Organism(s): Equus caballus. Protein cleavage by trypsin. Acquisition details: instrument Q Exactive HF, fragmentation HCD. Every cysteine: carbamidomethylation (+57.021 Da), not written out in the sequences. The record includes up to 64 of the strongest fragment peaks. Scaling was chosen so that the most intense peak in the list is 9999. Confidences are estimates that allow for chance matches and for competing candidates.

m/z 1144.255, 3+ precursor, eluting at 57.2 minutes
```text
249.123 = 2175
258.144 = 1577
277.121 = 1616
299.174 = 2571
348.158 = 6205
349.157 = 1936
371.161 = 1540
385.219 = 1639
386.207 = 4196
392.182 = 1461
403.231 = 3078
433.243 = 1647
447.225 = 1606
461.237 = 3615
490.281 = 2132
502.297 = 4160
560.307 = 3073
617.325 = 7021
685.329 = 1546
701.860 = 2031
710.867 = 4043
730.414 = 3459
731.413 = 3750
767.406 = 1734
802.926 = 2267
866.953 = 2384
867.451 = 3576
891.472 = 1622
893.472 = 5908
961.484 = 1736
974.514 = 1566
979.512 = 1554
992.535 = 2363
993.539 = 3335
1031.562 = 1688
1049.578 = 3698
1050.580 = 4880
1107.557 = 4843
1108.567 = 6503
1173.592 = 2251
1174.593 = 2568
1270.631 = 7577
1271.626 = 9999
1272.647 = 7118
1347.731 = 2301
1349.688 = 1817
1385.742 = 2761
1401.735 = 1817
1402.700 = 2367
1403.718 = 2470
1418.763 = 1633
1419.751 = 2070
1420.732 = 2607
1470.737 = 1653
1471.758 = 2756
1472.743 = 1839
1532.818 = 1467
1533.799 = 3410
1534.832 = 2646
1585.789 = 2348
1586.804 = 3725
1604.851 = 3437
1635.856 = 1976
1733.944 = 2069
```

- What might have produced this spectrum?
  EFAIVPLHAAPSDALAEIDSLYDVYLDVQQK
Confidence: 0.99

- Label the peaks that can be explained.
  {"a2": 249.123, "y2-NH3": 258.144, "b2": 277.121, "b3": 348.158, "y3-H2O": 385.219, "y3-NH3": 386.207, "int. LYD": 392.182, "y3": 403.231, "a4": 433.243, "b4": 461.237, "int. PLHAA": 490.281, "y4": 502.297, "b5": 560.307, "y5": 617.325, "y6": 730.414, "b17++": 866.953, "b17++ M+1": 867.451, "y7": 893.472, "y8-H2O": 974.514, "y8": 992.535, "b10-H2O": 1031.562, "b10": 1049.578, "y9": 1107.557, "y9 M+1": 1108.567, "y10": 1270.631, "y10 M+1": 1271.626, "b14-H2O": 1401.735, "b14": 1419.751, "y12": 1470.737, "b15": 1532.818, "y28-NH3++": 1533.799, "y13": 1585.789, "y13 M+1": 1586.804}

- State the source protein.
  Deoxyribonuclease-1 (DNASE1, Q4AEE3), residues 149 to 179.

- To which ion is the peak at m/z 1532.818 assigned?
  What appears at m/z 1532.818 is b15, namely the first 15 residues (EFAIVPLHAAPSDAL), charge 1+.

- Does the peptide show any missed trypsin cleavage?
  No missed sites.